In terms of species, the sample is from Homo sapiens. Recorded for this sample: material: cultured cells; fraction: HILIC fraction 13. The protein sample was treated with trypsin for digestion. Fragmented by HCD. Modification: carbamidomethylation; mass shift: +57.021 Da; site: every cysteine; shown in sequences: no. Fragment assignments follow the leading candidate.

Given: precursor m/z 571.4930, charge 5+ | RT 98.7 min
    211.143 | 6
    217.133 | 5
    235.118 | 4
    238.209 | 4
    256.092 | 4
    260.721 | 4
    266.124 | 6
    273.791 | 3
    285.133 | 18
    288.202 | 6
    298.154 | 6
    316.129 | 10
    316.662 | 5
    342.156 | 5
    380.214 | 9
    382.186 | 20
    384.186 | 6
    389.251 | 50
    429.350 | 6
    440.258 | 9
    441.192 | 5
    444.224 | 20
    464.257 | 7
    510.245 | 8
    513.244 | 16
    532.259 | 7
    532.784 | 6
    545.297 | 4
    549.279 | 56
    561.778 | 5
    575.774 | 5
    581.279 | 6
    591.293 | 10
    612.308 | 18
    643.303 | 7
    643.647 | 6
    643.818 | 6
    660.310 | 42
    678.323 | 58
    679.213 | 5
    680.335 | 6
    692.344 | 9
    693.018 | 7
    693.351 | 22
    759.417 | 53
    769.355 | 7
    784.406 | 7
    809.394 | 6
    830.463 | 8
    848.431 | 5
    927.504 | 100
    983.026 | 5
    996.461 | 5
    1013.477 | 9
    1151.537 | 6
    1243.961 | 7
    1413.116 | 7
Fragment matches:
- 288.202: y2 +IR
- 389.251: y3 +T
- 549.279: y4 +C
- 759.417: y6 +PL
- 380.214: y6^2
- 830.463: y7 +A
- 927.504: y8 +P
- 464.257: y8^2
- 532.784: y9^2 +H
- 692.344: y12^2 +N(deam)GF
- 784.406: y14^2 +AL
- 848.431: y15^2 +Q
- 693.018: y18^3 +PFH
- 444.224: b3 +KWE
- 591.293: b4 +F
- 678.323: b5 +S
- 643.818: b10^2
- 532.259: y4-NH3
- 298.154: b2-NH3
- 660.310: b5-H2O
- 211.143: internal-PL
- 235.118: internal-HP
- 266.124: internal-HQ
- 285.133: internal-FH
- 316.129: internal-WE
- 342.156: internal-GFH
- 382.186: internal-PFH
- 510.245: internal-PFHQ
- 581.279: internal-PFHQA
Shortlist:
  KWEFSVPFHQALN(deam)GFHPAPLCTIR (confidence 0.99)
Monoisotopic mass: 2852.4221 Da
Mass error: +2.3 ppm
Share of listed intensity explained: 74%
Bond coverage: 14 of 23
From protein: Damage-control phosphatase ARMT1 (ARMT1, Q9H993)
Residues whose order the peaks leave open: K1-E3, P7-H9, A11-L12, N13-F15, P19-L20, I23-R24